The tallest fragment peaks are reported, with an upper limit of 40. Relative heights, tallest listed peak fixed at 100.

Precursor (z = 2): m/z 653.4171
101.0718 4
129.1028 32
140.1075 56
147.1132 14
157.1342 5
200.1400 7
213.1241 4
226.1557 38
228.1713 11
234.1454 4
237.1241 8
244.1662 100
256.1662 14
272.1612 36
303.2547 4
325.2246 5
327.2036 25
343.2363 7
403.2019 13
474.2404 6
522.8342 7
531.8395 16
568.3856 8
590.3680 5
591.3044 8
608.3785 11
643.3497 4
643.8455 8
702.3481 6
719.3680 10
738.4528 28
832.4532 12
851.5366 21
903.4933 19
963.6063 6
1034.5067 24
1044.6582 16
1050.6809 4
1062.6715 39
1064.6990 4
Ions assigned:
147.1132,y1
244.1662,y2
343.2363,y3
568.3856,y5
851.5366,y8
256.1662,b2
327.2036,b3
738.4528,b7
963.6063,b9
1062.6715,b10
531.8395,b10^2
129.1028,y1-H2O
226.1557,y2-H2O
325.2246,y3-H2O
1044.6582,b10-H2O
522.8342,b10-H2O^2
157.1342,a1
228.1713,a2
200.1400,internal AK
608.3785,internal PSVPKV
Match: K(+56.03)AAKPSVPKVPK (0.90)
Molecular formula: C61H108N16O15
Calculated monoisotopic mass: 1304.8180 Da
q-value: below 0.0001
From protein: Histone H1.10 (H1-10, Q92522)
Location: 199-210
Taxon: Homo sapiens
Residues whose order the peaks leave open: K1-A2, P5-V7, P8-K9

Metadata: The material is from Homo sapiens. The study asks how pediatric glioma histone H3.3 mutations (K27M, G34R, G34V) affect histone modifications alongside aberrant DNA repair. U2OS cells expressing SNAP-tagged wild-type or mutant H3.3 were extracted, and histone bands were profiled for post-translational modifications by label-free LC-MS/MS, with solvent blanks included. Experimental condition: strain: U2OS; material: cells (histone gel bands from total extract). The proteins were cleaved with trypsin. The spectra come from Q Exactive HF, and fragmentation was by HCD.